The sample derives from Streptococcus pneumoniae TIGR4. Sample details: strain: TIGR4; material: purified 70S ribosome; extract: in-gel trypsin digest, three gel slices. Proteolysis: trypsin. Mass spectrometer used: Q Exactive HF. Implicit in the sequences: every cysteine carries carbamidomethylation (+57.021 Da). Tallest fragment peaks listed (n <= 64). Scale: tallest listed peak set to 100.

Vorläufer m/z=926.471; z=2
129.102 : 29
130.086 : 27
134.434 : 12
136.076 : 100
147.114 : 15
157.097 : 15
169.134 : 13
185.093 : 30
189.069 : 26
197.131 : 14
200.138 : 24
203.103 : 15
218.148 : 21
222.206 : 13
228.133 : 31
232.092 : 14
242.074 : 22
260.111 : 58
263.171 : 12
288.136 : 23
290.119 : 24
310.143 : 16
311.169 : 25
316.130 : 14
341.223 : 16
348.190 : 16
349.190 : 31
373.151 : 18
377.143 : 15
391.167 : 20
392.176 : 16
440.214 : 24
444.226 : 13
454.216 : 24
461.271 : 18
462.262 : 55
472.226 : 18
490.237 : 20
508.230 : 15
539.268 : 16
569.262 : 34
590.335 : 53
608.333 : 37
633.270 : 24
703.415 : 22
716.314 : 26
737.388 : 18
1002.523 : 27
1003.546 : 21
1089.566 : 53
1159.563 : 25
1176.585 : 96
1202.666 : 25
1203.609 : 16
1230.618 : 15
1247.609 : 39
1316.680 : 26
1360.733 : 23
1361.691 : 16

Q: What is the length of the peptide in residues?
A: 18 residues.

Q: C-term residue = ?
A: Lysine, symbol K.

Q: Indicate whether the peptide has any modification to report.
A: No modification to report.

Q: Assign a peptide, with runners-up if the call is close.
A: DGSYLNLSGNQIGAIMAK, probability 99%

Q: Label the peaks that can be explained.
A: y1-18 at 129.10, y1-17 at 130.09, immonium Y at 136.08, y1 at 147.11, y2-18 at 200.14, y2 at 218.15, a3 at 232.09, b3-18 at 242.07, y3 at 349.19, y6 at 590.34, y7 at 703.42, y10 at 1002.52, y11 at 1089.57, y12 at 1202.67, y13 at 1316.68

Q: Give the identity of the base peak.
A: The signal at m/z 136.076 corresponds to immonium Y, namely the immonium ion of tyrosine.

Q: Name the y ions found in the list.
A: y1, y2, y3, y6, y7, y10, y11, y12 and y13.

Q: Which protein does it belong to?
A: Phosphoglucomutase (pgm, A0A0H2UQR8), residues 317 to 334.

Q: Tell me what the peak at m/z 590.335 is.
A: m/z 590.335 is labelled y6, which refers to the last 6 residues (GAIMAK), charge 1+.